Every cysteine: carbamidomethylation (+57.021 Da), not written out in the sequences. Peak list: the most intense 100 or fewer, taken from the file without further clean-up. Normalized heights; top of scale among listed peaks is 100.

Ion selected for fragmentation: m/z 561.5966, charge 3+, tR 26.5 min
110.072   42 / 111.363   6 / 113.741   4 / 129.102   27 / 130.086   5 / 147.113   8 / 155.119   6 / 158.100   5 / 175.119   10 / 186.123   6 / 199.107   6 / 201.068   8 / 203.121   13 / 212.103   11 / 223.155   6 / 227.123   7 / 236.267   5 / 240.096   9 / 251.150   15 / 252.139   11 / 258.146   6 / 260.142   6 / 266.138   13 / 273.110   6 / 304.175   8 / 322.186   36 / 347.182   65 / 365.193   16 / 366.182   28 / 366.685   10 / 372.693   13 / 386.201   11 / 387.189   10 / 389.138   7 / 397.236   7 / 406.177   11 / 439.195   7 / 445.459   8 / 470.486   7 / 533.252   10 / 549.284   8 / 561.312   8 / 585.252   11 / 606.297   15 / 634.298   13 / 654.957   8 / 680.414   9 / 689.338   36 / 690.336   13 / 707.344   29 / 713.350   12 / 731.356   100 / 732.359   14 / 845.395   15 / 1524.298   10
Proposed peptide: HLNPSGTMNPTEQEK
How sure: 99%
Mods: none | Formula: C69H111N21O26S | Theoretical neutral mass: 1681.7730 Da | Error: -3.0 ppm | Bonds covered: 10 of 14 | From protein: Ninein (NIN, Q8N4C6) | Position in protein: 1891-1905 | Organism: Homo sapiens | Precursor neutral mass: 1681.768 Da
Annotation:
mz,ion
110.072,immonium H
129.102,y1-H2O+
130.086,y1-NH3+
147.113,y1+
199.107,PT internal
212.103,NP internal
223.155,a2+
251.150,b2+
258.146,y2-H2O+
266.138,b5-H2O++
347.182,b3-H2O+
365.193,b3+
366.182,y6++
366.685,y6++ iso1
386.201,y3-H2O+
387.189,y3-NH3+
533.252,y4+
549.284,b5+
585.252,PTEQE internal
606.297,b6+
634.298,y5+
689.338,b7-H2O+
690.336,b7-H2O+ iso1
707.344,b7+
713.350,y6-H2O+
731.356,y6+
732.359,y6+ iso1
845.395,y7+

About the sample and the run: Source organism: Homo sapiens. Enzyme: trypsin. Which fragmentation method? HCD.